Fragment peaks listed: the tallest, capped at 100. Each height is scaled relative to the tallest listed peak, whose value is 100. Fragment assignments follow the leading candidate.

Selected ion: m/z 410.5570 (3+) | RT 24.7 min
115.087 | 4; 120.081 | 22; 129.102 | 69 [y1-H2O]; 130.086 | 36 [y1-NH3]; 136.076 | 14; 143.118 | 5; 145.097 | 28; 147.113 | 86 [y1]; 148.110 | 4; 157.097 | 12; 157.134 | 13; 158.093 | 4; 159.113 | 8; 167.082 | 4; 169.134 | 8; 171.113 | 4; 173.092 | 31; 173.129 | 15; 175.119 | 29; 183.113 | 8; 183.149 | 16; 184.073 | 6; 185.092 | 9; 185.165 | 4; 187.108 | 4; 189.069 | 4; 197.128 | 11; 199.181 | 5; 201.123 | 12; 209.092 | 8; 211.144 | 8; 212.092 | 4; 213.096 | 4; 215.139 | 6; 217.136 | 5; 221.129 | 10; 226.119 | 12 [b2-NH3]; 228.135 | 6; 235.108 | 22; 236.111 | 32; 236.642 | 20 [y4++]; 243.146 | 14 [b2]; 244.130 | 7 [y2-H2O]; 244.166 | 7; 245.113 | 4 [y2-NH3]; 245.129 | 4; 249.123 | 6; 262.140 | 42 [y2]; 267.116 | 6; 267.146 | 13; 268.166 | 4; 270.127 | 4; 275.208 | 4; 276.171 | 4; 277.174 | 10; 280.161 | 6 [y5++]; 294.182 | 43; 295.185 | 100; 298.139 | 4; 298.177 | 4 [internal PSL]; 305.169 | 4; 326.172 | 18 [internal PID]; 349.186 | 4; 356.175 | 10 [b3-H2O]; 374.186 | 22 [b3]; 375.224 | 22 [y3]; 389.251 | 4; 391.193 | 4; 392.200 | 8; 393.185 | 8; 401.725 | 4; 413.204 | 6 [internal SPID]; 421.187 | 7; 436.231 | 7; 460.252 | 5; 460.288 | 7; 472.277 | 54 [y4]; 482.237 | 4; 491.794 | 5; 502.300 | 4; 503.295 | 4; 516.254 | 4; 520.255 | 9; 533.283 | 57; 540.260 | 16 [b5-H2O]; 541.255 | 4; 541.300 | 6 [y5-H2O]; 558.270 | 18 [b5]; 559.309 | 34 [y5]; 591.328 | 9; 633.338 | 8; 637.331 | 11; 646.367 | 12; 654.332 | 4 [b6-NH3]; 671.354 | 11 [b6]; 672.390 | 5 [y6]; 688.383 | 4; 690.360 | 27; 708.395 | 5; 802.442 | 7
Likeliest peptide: NKMPSLSPIDK (secure, 99%)
Mods: none; Chemical formula: C53H92N14O17S; Calculated monoisotopic mass: 1228.6486 Da; Share of listed intensity explained: 39%; Cleavages seen: 8 of 10; Protein match: Unconventional myosin-Ib (MYO1B, O43795); Measured neutral mass: 1228.649 Da

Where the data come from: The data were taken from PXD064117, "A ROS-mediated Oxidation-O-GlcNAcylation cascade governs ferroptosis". Sample species: Homo sapiens. The sample: material: gel band of OGT protein; extract: SDS-PAGE in-gel trypsin digest. Proteins were subjected to digestion with trypsin. Measured on Orbitrap Fusion Lumos (HCD).